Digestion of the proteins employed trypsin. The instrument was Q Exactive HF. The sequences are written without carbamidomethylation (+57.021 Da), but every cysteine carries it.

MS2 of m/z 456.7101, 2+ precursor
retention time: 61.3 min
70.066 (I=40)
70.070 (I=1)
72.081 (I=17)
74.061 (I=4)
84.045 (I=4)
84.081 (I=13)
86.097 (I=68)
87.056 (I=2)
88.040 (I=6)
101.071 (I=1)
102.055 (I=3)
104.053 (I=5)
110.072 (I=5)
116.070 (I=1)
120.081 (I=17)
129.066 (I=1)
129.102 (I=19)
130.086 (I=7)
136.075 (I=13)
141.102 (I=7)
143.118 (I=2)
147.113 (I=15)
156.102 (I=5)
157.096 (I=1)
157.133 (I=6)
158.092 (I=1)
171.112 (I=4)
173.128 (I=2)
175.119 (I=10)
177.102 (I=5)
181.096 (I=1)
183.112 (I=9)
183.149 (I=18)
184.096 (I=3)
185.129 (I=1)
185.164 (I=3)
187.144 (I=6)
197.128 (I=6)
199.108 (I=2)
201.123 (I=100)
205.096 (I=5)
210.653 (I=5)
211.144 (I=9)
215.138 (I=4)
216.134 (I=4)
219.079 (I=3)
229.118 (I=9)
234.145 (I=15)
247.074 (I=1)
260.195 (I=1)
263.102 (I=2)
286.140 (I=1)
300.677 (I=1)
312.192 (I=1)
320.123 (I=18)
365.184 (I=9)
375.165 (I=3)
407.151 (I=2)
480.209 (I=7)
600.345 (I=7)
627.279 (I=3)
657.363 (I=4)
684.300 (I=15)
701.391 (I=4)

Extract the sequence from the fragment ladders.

Precursor m/z 456.7101 at 2+ works out to 911.406 Da neutral mass.

y fragments, read from the C-terminus, starting with one water and one proton (19.018):
y1 147.113: +128.095 = K
y2 234.145: +87.032 = S
y3 365.184: +131.039 = M
y4 480.209: +115.025 = D
y5 627.279: +147.070 = F
y6 684.300: +57.021 = G
Difference between MH+ and the last y ion: 228.11 = possibly D + L/I, or E + V, or M + P

b ions, from the N-terminus, starting at a proton (1.007):
b2 229.118: +228.111 = possibly D + L/I, or E + V, or M + P
b3 286.140: +57.022 = G

Partial sequence: [gap 228.111]GFDMSK.

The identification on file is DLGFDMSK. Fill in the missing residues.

DL weighs 228.111, for the gap of 228.111.
Whole peptide: calculated 911.406 Da, measured 911.406.

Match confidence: 99%
Fragment ions:
imm K-NH3	84.08
imm L/I	86.10
a(1)	88.04
imm M	104.05
imm F	120.08
y(1)-H2O	129.10
y(1)-NH3	130.09
LG-CO internal	143.12
y(1)	147.11
LG internal	171.11
GF-CO internal	177.10
a(2)	201.12
GF internal	205.10
y(2)-H2O	216.13
MS internal	219.08
b(2)	229.12
y(2)	234.15
DM internal	247.07
FD internal	263.10
b(3)	286.14
GFD internal	320.12
y(3)	365.18
y(4)	480.21
y(5)	627.28
y(6)	684.30